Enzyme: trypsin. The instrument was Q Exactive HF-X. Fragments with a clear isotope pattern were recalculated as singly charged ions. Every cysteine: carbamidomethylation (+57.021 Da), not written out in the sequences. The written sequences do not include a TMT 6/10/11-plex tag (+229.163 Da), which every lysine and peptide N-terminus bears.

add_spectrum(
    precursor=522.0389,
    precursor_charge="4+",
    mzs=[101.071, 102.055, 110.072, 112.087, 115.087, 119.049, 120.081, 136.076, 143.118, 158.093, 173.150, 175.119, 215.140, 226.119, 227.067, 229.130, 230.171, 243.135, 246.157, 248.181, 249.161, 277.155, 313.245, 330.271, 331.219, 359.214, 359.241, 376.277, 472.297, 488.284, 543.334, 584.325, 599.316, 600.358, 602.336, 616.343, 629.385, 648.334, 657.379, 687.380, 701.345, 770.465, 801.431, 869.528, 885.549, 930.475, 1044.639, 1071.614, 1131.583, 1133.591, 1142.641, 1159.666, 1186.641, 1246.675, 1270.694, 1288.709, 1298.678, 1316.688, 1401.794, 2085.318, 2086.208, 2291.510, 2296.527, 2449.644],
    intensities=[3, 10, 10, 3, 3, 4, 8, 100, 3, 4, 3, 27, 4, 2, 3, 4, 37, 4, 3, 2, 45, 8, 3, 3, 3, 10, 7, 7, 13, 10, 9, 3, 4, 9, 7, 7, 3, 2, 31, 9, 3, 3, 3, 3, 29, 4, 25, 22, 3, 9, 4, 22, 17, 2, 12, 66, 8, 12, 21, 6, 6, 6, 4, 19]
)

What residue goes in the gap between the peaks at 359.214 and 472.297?
Subtraction gives 113.083, which matches the residue mass of leucine or isoleucine (L/I) (113.084).

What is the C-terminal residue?
R (arginine).

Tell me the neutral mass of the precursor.
Using (m/z − 1.00728) × 4, the mass is 2084.126 Da.

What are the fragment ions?
y1+ at 175.119; y5+ at 885.549; y7+ at 1071.614; y8+ at 1186.641; b1+ at 359.214; b2+ at 472.297; b3+ at 543.334; b4+ at 600.358; b5+ at 657.379; b6+ at 770.465; y1-NH3+ at 158.093; a1+ at 331.219; a5+ at 629.385; immonium Q at 101.071; immonium E at 102.055; immonium R-NH3 at 112.087; tag ion at 230.171

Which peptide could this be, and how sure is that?
1. ELAGGLEDGEPQQKR (99%)

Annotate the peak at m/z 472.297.
Peak at m/z 472.297, assigned b2+: the first 2 residues (EL), charge 1+.

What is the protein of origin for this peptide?
Zinc phosphodiesterase ELAC protein 2 (ELAC2, Q9BQ52), residues 798 to 812.